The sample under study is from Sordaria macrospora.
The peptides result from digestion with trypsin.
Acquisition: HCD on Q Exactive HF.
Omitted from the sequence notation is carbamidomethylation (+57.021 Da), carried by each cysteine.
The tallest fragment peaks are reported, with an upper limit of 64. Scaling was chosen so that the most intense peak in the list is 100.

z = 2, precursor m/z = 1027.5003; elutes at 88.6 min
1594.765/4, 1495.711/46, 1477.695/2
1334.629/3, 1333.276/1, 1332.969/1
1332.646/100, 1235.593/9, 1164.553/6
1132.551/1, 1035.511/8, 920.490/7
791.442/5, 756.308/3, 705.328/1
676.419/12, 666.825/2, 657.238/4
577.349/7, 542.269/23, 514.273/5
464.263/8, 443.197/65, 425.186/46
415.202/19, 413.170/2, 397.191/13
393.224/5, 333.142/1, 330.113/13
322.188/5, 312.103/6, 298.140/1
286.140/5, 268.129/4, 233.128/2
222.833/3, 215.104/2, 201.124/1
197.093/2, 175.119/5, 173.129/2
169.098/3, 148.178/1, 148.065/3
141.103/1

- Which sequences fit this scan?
  CVSLVYPAEDEDVIAAFR
Conf.: firm

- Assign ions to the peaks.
  int. PA-CO (141.103), int. PA (169.098), int. SL-CO (173.129), y1 (175.119), int. SL (201.124), int. DV (215.104), int. PAE (298.140), y2 (322.188), y3 (393.224), int. PAED (413.170), y4 (464.263), y5 (577.349), int. PAEDED (657.238), y12^2+ (666.825), y6 (676.419), y7 (791.442), y8 (920.490), y9 (1035.511), y10 (1164.553), y11 (1235.593), y12 (1332.646), y13-H2O (1477.695), y13 (1495.711), y14 (1594.765)

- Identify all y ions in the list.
  y1, y2, y3, y4, y5, y6, y7, y8, y9, y10, y11, y12, y13 and y14.

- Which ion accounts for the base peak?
  For m/z 1332.646, the assignment is y12: the last 12 residues (PAEDEDVIAAFR), charge 1+.

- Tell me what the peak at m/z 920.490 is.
  The ion observed at m/z 920.490 is y8. It represents the last 8 residues (EDVIAAFR), charge 1+.

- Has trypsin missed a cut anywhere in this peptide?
  The peptide contains none.